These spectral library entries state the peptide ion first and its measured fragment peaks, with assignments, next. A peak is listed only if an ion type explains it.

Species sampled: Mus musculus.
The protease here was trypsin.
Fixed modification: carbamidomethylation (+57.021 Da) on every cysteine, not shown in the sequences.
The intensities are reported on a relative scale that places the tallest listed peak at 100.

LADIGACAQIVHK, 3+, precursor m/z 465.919
101.071[11] <imm Q>
110.071[13] <imm H>
129.065[9] <int GA>
129.101[6] <y1-H2O+>
130.086[11] <y1-NH3+>
133.043[26] <imm C(cam)>
147.113[19] <y1+>
157.134[78] <a2+>
159.076[6] <int AD-CO>
171.112[8] <int IG>
185.128[49] <b2+>
187.071[9] <int AD>
201.123[100] <int DI-CO>
204.080[7] <int AC-CO>
229.117[21] <int DI>
232.074[7] <int AC>
237.133[6] <int VH>
242.149[6] <int QI>
266.160[16] <y2-H2O+>
284.171[48] <y2+>
286.139[31] <int DIG>
289.097[13] <int GAC>
300.155[41] <b3+>
357.174[17] <int ADIG>
360.134[15] <int CAQ>
383.240[28] <y3+>
428.229[33] <y7++>
470.261[5] <b5+>
473.219[5] <int CAQI>
492.257[32] <y9++>
496.327[22] <y4+>
548.802[19] <y10++>
606.313[7] <y11++>
607.358[17] <y5-NH3+>
624.379[20] <y5+>
641.830[12] <y12++>
695.419[42] <y6+>
855.449[54] <y7+>
926.480[21] <y8+>
983.507[96] <y9+>
Conf.: 99%

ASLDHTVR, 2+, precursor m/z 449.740
110.071[29] <imm H>
131.081[42] <a2+>
159.075[51] <b2+>
175.119[42] <y1+>
254.152[31] <b3-H2O+>
257.158[17] <y2-NH3+>
314.164[41] <y5++>
361.701[32] <y6-H2O++>
370.706[71] <y6++>
375.237[41] <y3+>
405.219[22] <y7-H2O++>
414.220[100] <y7++>
440.735[37] <parent-H2O++>
512.292[94] <y4+>
627.323[94] <y5+>
740.400[60] <y6+>
827.431[36] <y7+>
Conf.: 99%

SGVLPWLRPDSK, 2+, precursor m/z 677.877
129.103[3] <y1-H2O+>
145.060[2] <b2+>
147.112[3] <y1+>
185.165[2] <int VL-CO>
211.144[1] <int LP>
213.162[1] <int VL>
216.135[4] <a3+>
226.120[1] <b3-H2O+>
234.145[11] <y2+>
244.130[74] <b3+>
256.145[1] <int PW-CO>
284.140[3] <int PW>
329.220[4] <a4+>
357.214[6] <b4+>
446.225[4] <y4+>
491.264[2] <y8-NH3++>
499.775[35] <y8++>
553.328[3] <int PWLR>
556.317[11] <y9++>
602.328[4] <y5+>
640.341[2] <b6+>
715.411[7] <y6+>
765.408[7] <int PWLRPD>
883.478[1] <y7-H2O+>
901.487[10] <y7+>
909.528[3] <b8+>
980.535[2] <y8-H2O+>
981.522[3] <y8-NH3+>
998.543[100] <y8+>
1111.626[7] <y9+>
1121.615[6] <b10+>
Conf.: 99%

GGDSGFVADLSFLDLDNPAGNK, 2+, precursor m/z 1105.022
120.081[28] <imm F>
129.102[16] <y1-H2O+>
147.113[22] <y1+>
292.130[25] <int SGF>
318.178[11] <y3+>
374.132[11] <b5+>
389.214[12] <y4+>
469.246[11] <y5-NH3+>
486.269[80] <y5+>
503.187[23] <b6-H2O+>
521.201[51] <b6+>
592.271[39] <a7+>
600.310[60] <y6+>
620.265[21] <b7+>
691.303[17] <b8+>
715.332[20] <y7+>
828.415[34] <y8+>
919.410[12] <b10+>
943.440[32] <y9+>
988.442[11] <b11-H2O+>
1056.545[47] <y10+>
1203.600[45] <y11+>
1290.628[100] <y12+>
1403.730[44] <y13+>
1518.748[63] <y14+>
1589.773[98] <y15+>
1688.859[40] <y16+>
Conf.: 99%